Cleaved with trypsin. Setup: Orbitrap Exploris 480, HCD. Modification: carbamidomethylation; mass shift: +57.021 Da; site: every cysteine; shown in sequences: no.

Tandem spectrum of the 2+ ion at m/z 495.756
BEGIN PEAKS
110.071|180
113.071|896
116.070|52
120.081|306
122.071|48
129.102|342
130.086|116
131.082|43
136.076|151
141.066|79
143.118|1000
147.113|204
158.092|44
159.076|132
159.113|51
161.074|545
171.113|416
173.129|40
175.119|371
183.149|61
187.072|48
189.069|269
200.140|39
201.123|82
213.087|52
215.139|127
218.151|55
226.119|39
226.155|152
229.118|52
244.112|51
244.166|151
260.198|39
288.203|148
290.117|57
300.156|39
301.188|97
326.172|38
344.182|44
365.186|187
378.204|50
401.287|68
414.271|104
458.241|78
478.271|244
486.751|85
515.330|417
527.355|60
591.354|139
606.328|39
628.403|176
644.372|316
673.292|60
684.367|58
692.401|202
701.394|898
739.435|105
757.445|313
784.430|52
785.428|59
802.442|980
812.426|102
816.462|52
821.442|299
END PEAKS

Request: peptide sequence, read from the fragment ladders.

Neutral mass 989.497 Da (precursor m/z 495.756, 2+).

The y-ion series, read from the C-terminus, with a start of 19.018 (water plus a proton):
y1 175.119: +156.101 = R
y2 288.203: +113.084 = L/I
y3 401.287: +113.084 = L/I
y4 515.330: +114.043 = N
y5 644.372: +129.042 = E
y6 701.394: +57.022 = G
y7 802.442: +101.048 = T
Between the last y ion and the whole peptide (MH+): 188.06 = possibly G + M, or S + T

b ladder from the N-terminus, baseline proton = 1.007:
b2 189.069: +188.062 = possibly G + M, or S + T
b3 290.117: +101.048 = T

These singly charged ions give only part of the sequence: [gap 188.062]TGENLLR. Each L may be isoleucine.

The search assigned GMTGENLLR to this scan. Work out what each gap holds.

Gap 188.062 -> GM (188.062)
Whole peptide: calculated 989.496 Da, measured 989.497.

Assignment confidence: 99%
Assignments:
158.09 y1-NH3
161.07 a2
175.12 y1
189.07 b2
288.20 y2
290.12 b3
401.29 y3
458.24 y8-H2O^2+
486.75 precursor-H2O^2+
515.33 y4
644.37 y5
684.37 y6-NH3
701.39 y6
784.43 y7-H2O
802.44 y7
Likely also present: AVETILM(ox)AK, charge 2, m/z 496.28; its peaks: y1 147.11, b2 171.11, y2 218.15, b3 300.16, y3 365.19, y4 478.27, y5 591.35, y6 692.40, y7 821.44